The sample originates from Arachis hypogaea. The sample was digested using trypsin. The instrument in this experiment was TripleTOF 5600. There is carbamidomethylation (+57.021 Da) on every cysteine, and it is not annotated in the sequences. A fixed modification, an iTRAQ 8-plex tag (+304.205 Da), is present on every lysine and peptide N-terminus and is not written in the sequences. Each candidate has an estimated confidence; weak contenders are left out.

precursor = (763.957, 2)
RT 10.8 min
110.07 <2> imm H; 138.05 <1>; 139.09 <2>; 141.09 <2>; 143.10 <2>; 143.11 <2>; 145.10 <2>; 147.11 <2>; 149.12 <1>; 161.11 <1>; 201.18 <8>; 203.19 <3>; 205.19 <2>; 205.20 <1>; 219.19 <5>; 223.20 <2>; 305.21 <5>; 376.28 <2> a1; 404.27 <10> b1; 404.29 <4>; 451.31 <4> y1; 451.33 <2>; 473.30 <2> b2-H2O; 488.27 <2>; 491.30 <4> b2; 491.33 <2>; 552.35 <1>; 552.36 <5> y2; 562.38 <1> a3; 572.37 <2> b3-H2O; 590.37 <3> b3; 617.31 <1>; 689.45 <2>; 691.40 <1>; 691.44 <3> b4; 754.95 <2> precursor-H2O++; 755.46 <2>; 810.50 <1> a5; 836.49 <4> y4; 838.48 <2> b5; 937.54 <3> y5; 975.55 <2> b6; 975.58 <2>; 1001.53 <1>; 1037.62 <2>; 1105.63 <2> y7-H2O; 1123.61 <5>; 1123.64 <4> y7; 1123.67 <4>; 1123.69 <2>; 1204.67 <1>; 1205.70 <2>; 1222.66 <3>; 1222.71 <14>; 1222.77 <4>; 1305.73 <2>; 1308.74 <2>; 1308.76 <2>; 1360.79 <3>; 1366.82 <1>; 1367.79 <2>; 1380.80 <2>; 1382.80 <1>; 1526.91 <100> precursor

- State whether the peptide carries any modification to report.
  Modifications to report: none.

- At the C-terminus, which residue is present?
  K = lysine.

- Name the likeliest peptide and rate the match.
  1. VSVTFHTK - very strong, 99%

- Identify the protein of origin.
  Ara h 8 allergen isoform (Ahy_Scaffold6g108211, B0YIU5), residues 115 to 122 (other genes whose proteins hold it: 2).